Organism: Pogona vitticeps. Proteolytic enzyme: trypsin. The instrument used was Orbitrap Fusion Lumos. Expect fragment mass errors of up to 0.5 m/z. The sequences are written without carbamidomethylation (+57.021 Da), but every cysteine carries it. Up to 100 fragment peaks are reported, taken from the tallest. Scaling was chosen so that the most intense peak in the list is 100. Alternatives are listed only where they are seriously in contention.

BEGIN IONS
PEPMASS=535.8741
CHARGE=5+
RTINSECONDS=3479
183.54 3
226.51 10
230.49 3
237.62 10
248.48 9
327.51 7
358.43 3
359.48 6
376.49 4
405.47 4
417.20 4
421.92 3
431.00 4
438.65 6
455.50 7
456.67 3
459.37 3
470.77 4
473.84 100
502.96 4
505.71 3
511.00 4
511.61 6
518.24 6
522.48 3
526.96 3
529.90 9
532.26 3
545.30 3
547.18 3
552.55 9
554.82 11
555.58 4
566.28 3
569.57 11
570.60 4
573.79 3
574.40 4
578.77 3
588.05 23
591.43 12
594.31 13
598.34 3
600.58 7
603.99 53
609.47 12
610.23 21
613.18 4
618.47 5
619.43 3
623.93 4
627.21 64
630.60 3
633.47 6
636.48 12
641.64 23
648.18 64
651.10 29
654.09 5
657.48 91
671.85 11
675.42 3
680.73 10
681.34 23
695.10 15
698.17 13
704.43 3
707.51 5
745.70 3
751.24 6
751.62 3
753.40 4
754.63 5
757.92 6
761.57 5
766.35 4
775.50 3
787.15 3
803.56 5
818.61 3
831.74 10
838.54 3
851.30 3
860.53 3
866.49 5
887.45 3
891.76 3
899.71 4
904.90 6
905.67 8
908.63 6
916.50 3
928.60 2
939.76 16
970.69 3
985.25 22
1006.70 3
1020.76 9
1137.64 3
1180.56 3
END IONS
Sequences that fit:
#1 LGPHLDKVGGEALSRMFCAYPQTK: 99%
PTMs: only the fixed ones
Error: -0.7 ppm
Share of listed intensity explained: 29%
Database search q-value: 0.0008
From protein: Hemoglobin subunit alpha-D-like (LOC110089112, A0A6J0V5V6)
Location: 18-41
Precursor neutral mass: 2674.334 Da
Order not fixed by the main ion series: L1-L5, D6-K7, G9-E11, S14-M16, Y20-K24
Peaks accounted for:
636.48  y5
707.51  y6
695.10  y11(2+)
908.63  y16(2+)
518.24  b5
761.57  b7
860.53  b8
552.55  b11(2+)
588.05  b12(2+)
831.74  b16(2+)
554.82  b16(3+)
603.99  b17(3+)
985.25  b18(2+)
657.48  b18(3+)
1020.76  b19(2+)
680.73  b19(3+)